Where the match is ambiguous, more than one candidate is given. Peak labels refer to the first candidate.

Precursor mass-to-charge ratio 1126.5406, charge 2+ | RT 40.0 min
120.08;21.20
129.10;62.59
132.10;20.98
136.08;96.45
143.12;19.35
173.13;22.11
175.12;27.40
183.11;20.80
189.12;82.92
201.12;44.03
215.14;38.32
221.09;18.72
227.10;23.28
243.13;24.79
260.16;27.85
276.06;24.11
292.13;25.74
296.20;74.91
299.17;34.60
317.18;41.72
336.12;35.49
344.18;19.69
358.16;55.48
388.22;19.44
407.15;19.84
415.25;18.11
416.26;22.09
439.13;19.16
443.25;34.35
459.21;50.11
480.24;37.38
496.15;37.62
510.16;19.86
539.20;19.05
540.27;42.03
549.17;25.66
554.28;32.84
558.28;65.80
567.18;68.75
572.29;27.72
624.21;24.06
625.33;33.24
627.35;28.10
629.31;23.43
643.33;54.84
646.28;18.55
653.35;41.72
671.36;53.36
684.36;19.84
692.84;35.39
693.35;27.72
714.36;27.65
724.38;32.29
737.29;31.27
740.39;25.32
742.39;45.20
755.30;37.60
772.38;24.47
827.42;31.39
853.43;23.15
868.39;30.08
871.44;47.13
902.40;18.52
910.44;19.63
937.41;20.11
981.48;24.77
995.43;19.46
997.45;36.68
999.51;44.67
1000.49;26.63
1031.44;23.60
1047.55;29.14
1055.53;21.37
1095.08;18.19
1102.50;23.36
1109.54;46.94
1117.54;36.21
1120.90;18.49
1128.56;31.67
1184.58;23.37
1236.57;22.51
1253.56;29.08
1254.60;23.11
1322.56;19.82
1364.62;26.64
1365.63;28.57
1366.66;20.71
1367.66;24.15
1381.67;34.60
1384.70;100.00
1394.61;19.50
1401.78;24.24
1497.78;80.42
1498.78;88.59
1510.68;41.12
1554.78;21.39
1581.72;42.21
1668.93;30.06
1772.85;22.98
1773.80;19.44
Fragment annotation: 132.10 (y1+ +I) | 189.12 (y2+ +G) | 260.16 (y3+ +A) | 317.18 (y4+ +G) | 480.24 (y5+ +Y) | 755.30 (y8+ +GCD) | 868.39 (y9+ +I) | 1510.68 (y14+) | 1581.72 (y15+ +A) | 201.12 (b2+ +VT) | 443.25 (b4+ +LE) | 558.28 (b5+ +D) | 671.36 (b6+ +L) | 742.39 (b7+ +A) | 871.44 (b8+ +E) | 999.51 (b9+ +Q) | 1384.70 (b12+ +QKE) | 692.84 (b12++) | 1497.78 (b13+ +I) | 1554.78 (b14+ +G) | 1772.85 (b16+ +CD) | 299.17 (y4-H2O+) | 737.29 (y8-H2O+) | 1236.57 (y12-NH3+) | 1364.62 (y13-NH3+) | 183.11 (b2-H2O+) | 296.20 (b3-H2O+) | 540.27 (b5-H2O+) | 653.35 (b6-H2O+) | 724.38 (b7-H2O+) | 853.43 (b8-H2O+) | 981.48 (b9-H2O+) | 1109.54 (b10-H2O+) | 1366.66 (b12-H2O+) | 1367.66 (b12-NH3+) | 740.39 (b13-H2O++) | 173.13 (a2+) | 415.25 (a4+) | 1117.54 (p-H2O++) | 215.14 (int TL) | 221.09 (int YG) | 243.13 (int LE) | 276.06 (int GCD) | 292.13 (int YGA) | 336.12 (int DYG) | 344.18 (int TLE) | 358.16 (int LED) | 407.15 (int DYGA) | 439.13 (int GCDY) | 459.21 (int TLED) | 136.08 (Imm-Y) | 1365.63 (y13-NH3+ M+1) | 1498.78 (b13+ M+1)
Possible peptides:
#1 VTLEDLAEQQKEIGCDYGAGI (99%)
Modifications: none | Molecular formula: C96H154N24O36S | Monoisotopic mass: 2251.0678 Da | Error: -0.5 ppm | Bond coverage: 15 of 20 | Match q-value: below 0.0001 | Protein match: Transcriptional regulator, BadM/Rrf2 family (Amuc_2012, B2UP51) | Residues: 127-147 | Precursor neutral mass: 2251.067 Da

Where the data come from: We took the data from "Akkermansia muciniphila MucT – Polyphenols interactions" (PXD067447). The sample was sourced from Akkermansia muciniphila ATCC BAA-835. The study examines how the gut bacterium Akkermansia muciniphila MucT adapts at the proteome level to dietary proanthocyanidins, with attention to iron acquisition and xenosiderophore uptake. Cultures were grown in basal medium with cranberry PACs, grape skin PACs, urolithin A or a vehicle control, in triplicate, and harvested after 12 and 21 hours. Sample conditions: strain: MucT (ATCC BAA-835); material: cells; medium: basal medium; treatment: vehicle control; time: 21 h. The proteins underwent trypsin digestion. Spectra from Orbitrap Exploris 480, fragmentation method HCD.